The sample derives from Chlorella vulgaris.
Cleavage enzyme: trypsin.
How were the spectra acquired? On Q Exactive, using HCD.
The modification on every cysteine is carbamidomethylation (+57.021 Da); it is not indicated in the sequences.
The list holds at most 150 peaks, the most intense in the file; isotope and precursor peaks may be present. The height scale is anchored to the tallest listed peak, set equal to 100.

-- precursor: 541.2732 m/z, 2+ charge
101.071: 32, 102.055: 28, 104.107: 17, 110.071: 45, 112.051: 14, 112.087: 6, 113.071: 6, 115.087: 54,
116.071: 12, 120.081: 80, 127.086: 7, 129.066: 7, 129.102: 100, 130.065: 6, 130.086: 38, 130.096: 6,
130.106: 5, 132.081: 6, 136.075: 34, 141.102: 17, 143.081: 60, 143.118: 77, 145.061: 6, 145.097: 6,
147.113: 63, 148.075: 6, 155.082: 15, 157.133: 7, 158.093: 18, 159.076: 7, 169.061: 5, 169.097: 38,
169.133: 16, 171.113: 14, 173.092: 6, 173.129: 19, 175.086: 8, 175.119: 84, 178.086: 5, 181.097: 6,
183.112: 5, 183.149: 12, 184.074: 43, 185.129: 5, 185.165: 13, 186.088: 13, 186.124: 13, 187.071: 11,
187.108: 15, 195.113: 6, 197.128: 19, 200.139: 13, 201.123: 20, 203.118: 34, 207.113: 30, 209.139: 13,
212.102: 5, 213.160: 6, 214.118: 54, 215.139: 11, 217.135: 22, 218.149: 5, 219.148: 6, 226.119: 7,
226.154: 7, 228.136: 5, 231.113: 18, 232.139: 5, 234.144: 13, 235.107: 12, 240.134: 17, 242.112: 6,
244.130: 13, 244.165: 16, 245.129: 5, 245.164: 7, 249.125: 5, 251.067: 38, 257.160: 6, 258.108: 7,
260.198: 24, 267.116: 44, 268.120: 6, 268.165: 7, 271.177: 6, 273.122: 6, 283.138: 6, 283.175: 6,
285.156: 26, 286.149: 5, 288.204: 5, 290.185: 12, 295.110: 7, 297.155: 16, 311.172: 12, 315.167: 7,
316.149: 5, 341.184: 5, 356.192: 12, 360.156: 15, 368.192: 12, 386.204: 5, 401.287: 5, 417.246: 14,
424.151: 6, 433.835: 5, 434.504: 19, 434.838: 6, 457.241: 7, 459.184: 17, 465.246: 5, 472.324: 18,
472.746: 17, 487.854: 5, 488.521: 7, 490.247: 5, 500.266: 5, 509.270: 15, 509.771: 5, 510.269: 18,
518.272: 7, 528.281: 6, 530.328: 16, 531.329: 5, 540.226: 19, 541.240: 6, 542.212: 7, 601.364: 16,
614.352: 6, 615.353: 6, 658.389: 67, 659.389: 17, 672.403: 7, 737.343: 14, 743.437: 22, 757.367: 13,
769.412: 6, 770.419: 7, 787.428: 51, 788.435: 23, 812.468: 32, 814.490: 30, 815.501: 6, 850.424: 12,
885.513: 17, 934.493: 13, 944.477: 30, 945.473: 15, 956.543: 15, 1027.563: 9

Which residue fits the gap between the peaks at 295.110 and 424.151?
The gap is 129.041, which matches glutamate (E), residue mass 129.043.

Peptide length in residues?
9 residues long.

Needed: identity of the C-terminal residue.
R (arginine).

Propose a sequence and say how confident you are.
M[+15.9949]FEGEALLR (prob. 0.99)

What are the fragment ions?
102.055 is immonium E, 112.087 is immonium R-NH3, 120.081 is immonium F, 158.093 is y1-NH3, 175.119 is y1, 231.113 is b2-CH4SO, 267.116 is a2, 268.120 is a2 isotope, 271.177 is y2-NH3, 288.204 is y2, 295.110 is b2, 360.156 is b3-CH4SO, 401.287 is y3, 424.151 is b3, 472.324 is y4, 509.270 is p-CH4SO^2, 509.771 is p-CH4SO^2 isotope, 601.364 is y5, 658.389 is y6, 659.389 is y6 isotope, 769.412 is y7-H2O, 787.428 is y7, 788.435 is y7 isotope, 934.493 is y8

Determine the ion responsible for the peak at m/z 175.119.
m/z 175.119 is labelled y1, which refers to the last residue (R), charge 1+.

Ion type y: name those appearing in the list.
y1, y2, y3, y4, y5, y6, y7 and y8.

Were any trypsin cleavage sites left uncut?
Count: 0.